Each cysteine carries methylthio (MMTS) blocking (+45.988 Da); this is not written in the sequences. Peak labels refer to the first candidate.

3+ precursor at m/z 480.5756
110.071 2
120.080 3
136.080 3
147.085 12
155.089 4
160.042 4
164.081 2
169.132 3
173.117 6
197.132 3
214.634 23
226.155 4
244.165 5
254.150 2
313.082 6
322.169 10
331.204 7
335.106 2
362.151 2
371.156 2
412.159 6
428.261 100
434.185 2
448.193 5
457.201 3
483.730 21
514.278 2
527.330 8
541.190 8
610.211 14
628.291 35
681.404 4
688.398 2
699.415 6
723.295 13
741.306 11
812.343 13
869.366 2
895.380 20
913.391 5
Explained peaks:
428.261	y4
214.634	y4 2+
895.380	b8-H2O
610.211	b5-H2O
723.295	b6-H2O
812.343	b7
741.306	b6
527.330	y5
541.190	b4
699.415	y7
313.082	b2
448.193	b8-H2O 2+
913.391	b8
681.404	y7-H2O
457.201	b8 2+
362.151	b6-H2O 2+
110.071	immonium H
371.156	b6 2+
164.081	b1
254.150	internal-PVG
What it could be:
#1 (+26)-HCVESLATVPVGR, probability 80%
Precursor neutral mass: 1438.705 Da

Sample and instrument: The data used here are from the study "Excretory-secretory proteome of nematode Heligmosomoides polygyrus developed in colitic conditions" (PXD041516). The sample was prepared from Heligmosomoides polygyrus bakeri. L4 larvae collected 6 days post infection, cultured in vitro by sex; excretory-secretory proteins trypsin digested; LC-MS/MS on LTQ Orbitrap Elite (HCD); Mascot search against NCBInr Nematoda. The sample: material: excretory-secretory products; time: L4 stage (6 days post infection). The proteins had been digested by trypsin. The instrument used was LTQ Orbitrap Elite.